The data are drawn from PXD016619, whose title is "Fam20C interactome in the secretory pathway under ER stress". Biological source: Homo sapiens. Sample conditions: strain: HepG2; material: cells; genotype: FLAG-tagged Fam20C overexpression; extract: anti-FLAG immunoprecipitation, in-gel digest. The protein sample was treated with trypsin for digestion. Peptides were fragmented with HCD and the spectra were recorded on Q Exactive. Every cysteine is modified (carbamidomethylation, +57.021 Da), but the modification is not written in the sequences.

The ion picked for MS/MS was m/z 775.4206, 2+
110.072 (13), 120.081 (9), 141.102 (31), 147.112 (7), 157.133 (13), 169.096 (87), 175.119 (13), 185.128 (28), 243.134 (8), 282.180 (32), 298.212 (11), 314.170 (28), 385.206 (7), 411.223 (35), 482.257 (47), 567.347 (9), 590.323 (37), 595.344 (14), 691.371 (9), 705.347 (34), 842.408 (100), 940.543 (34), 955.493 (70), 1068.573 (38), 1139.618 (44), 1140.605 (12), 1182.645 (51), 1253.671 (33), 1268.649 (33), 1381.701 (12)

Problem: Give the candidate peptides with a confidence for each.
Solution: PAIEALLHDLSSQR
Estimated confidence: 99%

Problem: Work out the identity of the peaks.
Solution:
842.408 → y7
169.096 → b2
955.493 → y8
482.257 → b5
1139.618 → y10
1068.573 → y9
590.323 → y5
411.223 → b4
705.347 → y6
1268.649 → y11
282.180 → b3
141.102 → a2
185.128 → internal AI
314.170 → internal AIE
595.344 → b6
110.072 → imm(H)
157.133 → internal AI-CO
175.119 → y1
298.212 → internal ALL
567.347 → a6
691.371 → y12++
243.134 → internal IE
385.206 → internal AIEA